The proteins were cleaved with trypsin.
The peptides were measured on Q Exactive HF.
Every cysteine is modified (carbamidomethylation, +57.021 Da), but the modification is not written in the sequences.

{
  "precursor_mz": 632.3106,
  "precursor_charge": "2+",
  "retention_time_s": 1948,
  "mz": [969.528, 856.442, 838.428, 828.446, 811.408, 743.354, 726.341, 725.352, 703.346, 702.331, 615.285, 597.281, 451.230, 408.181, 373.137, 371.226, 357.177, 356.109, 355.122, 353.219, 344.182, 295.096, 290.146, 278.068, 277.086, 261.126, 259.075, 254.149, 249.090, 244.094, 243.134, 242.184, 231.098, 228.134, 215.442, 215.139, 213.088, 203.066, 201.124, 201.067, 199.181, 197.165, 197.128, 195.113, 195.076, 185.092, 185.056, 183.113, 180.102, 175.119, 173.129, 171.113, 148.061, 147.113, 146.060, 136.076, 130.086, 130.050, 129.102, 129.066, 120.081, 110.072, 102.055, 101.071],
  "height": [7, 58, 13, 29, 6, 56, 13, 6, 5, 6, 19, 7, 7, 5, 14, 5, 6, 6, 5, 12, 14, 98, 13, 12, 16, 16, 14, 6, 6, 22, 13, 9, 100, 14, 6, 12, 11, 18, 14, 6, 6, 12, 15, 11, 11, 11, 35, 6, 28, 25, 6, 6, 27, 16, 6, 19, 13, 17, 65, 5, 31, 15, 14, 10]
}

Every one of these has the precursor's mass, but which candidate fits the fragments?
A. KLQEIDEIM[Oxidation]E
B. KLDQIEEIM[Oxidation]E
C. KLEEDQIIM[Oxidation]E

KLEEDQIIM[Oxidation]E, listed as C. b and y ion matches: 6 for A, 6 for B and 8 for C.

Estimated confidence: 99%
Interpreted peaks: 148.061: y1; 295.096: y2; 408.181: y3; 242.184: b2; 371.226: b3; 743.354: b6; 856.442: b7; 969.528: b8; 130.050: y1-18; 231.098: y2-64; 277.086: y2-18; 344.182: y3-64; 353.219: b3-18; 597.281: b5-18; 725.352: b6-18; 726.341: b6-17; 838.428: b7-18; 828.446: a7; 355.122: int EDQ-18; 357.177: int DQI; 373.137: int EDQ; 101.071: Q immonium; 102.055: E immonium